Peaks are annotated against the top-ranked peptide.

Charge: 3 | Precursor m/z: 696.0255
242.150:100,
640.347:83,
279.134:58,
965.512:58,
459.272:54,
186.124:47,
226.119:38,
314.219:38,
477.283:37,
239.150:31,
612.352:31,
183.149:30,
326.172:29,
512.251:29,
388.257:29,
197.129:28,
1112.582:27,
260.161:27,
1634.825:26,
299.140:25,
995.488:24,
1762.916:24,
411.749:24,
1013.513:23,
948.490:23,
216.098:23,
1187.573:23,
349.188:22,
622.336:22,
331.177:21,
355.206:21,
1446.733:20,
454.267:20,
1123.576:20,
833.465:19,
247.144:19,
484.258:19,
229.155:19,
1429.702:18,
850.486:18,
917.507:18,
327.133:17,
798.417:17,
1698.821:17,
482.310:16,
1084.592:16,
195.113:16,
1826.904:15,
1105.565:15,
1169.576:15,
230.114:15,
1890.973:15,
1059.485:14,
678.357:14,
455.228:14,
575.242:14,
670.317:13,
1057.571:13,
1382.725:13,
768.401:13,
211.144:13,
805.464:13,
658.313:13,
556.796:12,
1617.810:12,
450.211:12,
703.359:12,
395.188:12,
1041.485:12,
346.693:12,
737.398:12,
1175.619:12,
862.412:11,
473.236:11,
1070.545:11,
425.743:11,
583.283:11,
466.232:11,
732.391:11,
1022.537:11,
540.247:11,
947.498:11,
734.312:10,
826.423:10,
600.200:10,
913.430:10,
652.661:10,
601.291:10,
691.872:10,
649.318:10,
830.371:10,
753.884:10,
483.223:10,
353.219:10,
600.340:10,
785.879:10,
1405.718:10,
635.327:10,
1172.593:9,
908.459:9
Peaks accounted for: 260.16 y2 +QL, 388.26 y3 +K, 732.39 y6 +DTQ, 917.51 y8 +GK, 1446.73 y13, 186.12 b2 +KG, 314.22 b3 +K, 477.28 b4 +Y, 640.35 b5 +Y, 737.40 b6 +P, 850.49 b7 +L, 425.74 b7++, 965.51 b8 +D, 1022.54 b9 +G, 1169.58 b10 +M(ox), 785.88 b14++, 1698.82 b15 +Q, 1826.90 b16 +K, 242.15 y2-H2O, 600.34 y5-NH3, 1057.57 y10-CH4SO, 1172.59 y11-CH4SO, 1382.73 y13-CH4SO, 1429.70 y13-NH3, 459.27 b4-H2O, 622.34 b5-H2O, 833.47 b7-NH3, 947.50 b8-H2O, 948.49 b8-NH3, 1105.57 b10-CH4SO, 1405.72 b13-CH4SO, 1634.83 b15-CH4SO, 1762.92 b16-CH4SO, 1890.97 b17-CH4SO, 612.35 a5, 326.17 internal PLD, 349.19 internal GKY, 455.23 internal KYY, 473.24 internal KDTQ, 512.25 internal GKYY
Peptide call: KGKYYPLDGM(ox)GKDTQKQL (almost certain, 99%)
Mods: oxidation on M10
Elemental formula: C92H148N24O29S
Mass error: -0.9 ppm
Backbone bonds with an ion: 13 of 17
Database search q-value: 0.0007
Measured neutral mass: 2085.055 Da
Stretches of unproven order: K1-G2, G11-K12, D13-T14, Q17-L18

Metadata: Source organism: Caenorhabditis elegans. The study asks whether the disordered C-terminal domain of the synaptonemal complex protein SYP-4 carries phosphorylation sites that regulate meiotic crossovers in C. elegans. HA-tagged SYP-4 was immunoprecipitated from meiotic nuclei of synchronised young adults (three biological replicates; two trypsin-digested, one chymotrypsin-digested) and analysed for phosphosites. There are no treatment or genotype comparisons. The sample: strain: syp-4::ha(ie29); gfp::cosa-1(meIs8); genotype: HA-tagged SYP-4, GFP-tagged COSA-1; material: meiotic nuclei from germline; time: young adult (48 hours after L1); medium: peptone-enriched nematode growth medium with E. coli OP50; treatment: bait: anti-HA antibody (SYP-4::HA); extract: anti-HA immunoprecipitation, in-gel digestion. Protease for the digest: chymotrypsin.